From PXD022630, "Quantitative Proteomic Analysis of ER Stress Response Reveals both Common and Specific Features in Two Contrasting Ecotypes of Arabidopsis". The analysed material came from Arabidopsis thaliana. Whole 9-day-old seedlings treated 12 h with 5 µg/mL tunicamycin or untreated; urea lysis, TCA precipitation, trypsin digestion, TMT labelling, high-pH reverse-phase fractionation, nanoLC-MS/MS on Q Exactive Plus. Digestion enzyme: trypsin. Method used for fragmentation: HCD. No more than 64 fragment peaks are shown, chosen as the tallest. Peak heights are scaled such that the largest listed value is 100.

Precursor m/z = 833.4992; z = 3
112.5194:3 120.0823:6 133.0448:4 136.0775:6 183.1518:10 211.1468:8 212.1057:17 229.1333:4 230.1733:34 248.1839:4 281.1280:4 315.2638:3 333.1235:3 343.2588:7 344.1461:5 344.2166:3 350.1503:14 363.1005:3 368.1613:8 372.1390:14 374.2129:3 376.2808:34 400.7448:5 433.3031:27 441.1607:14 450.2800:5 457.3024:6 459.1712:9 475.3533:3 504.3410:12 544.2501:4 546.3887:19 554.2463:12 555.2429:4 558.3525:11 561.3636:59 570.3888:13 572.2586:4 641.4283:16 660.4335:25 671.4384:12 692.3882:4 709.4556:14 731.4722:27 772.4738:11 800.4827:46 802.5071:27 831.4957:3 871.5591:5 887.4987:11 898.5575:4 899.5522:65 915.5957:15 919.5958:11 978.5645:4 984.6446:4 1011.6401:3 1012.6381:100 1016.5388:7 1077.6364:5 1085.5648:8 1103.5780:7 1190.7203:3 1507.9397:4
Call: [TMT6plex]-LSQIEVIPNC[Carbamidomethyl]SILAAVGQK[TMT6plex]
Probability correct: 99%
Runners-up: none in contention
Mods: a TMT 6/10/11-plex tag on the N-terminus, carbamidomethylation on C10 and a TMT 6/10/11-plex tag on K19 | Theoretical neutral mass: 2497.4344 Da | Bonds covered: 13 of 18 | Order not fixed by the main ion series: S2-Q3, P8-I12
Assignments: {"1012.6381": "b(7)", "899.5522": "b(6)", "561.3636": "y(3)", "800.4827": "b(5)", "230.1733": "whole tag", "376.2808": "y(1)", "731.4722": "y(5)", "802.5071": "y(6)", "660.4335": "y(4)", "212.1057": "PN internal", "915.5957": "y(7)", "372.1390": "PNC[Carbamidomethyl] internal", "504.3410": "y(2)", "671.4384": "b(4)", "558.3525": "b(3)", "183.1518": "IP-CO internal", "459.1712": "PNC[Carbamidomethyl]S internal", "211.1468": "IP internal", "343.2588": "b(1)", "871.5591": "a(6)", "984.6446": "a(7)", "572.2586": "PNC[Carbamidomethyl]SI internal", "133.0448": "Imm-C(cam)", "315.2638": "a(1)"}
Apparently also in the isolation window: [TMT6plex]-NLLAMDESLSC[Carbamidomethyl]DPLYLGK[TMT6plex] (3+, m/z 833.12): y(2) 433.3031, b(2) 457.3024, y(3) 546.3887, b(3) 570.3888, b(4) 641.4283, y(4) 709.4556, b(5) 772.4738, b(6) 887.4987, y(6) 919.5958, b(7) 1016.5388, b(8) 1103.5780